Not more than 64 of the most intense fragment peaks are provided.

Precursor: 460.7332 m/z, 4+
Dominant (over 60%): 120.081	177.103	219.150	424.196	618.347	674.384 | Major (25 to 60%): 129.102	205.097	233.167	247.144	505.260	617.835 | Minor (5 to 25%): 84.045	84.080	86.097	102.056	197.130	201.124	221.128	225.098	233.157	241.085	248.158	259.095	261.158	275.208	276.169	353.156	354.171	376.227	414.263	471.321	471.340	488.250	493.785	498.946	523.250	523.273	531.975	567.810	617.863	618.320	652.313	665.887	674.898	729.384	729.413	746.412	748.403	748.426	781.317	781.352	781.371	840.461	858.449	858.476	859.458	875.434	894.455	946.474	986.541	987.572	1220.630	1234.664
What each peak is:
m/z 248.16: y2+ +TK
m/z 505.26: y4+ +EQ
m/z 618.35: y5+ +L
m/z 746.41: y6+ +Q
m/z 875.43: y7+ +E
m/z 946.47: y8+ +A
m/z 225.10: b2+ +HS
m/z 353.16: b3+ +Q
m/z 424.20: b4+ +A
m/z 652.31: b6+ +VE
m/z 781.35: b7+ +E
m/z 129.10: y1-H2O+
m/z 729.38: y6-NH3+
m/z 84.05: Imm-E-H2O
m/z 84.08: Imm-K-NH3
m/z 86.10: Imm-L/I
m/z 102.06: Imm-E
Candidates, best first:
1. HSQAVEELAEQLEQTK	0.99
PTMs: none | Chemical formula: C77H126N22O30 | Monoisotopic mass: 1838.9010 Da | Observed mass: 1838.904 Da | Order not fixed by the main ion series: H1-S2, V5-E6, E13-Q14, T15-K16

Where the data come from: Sample source (organism): Homo sapiens. Protease used: trypsin. MS instrument: TripleTOF 5600.